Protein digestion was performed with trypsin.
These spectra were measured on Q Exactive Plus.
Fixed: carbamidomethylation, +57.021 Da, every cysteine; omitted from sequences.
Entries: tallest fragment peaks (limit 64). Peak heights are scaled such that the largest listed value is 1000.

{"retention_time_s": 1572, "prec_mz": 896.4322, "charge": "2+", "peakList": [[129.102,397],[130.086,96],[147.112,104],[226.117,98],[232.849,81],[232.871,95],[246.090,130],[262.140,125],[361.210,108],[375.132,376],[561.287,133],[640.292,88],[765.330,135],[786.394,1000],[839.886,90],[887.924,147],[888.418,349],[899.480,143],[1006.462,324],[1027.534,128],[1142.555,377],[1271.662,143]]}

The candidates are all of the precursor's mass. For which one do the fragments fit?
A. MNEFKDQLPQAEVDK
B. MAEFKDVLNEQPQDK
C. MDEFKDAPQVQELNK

Choice A, MNEFKDQLPQAEVDK.

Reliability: almost certain
Identified fragments:
* 129.10 = y1-H2O
* 130.09 = y1-NH3
* 147.11 = y1
* 226.12 = internal PQ
* 246.09 = b2
* 262.14 = y2
* 361.21 = y3
* 375.13 = b3
* 561.29 = y5
* 640.29 = internal PQAEVD
* 765.33 = b6
* 786.39 = y7
* 887.92 = parent-NH3^2
* 899.48 = y8
* 1006.46 = b8
* 1027.53 = y9
* 1142.56 = y10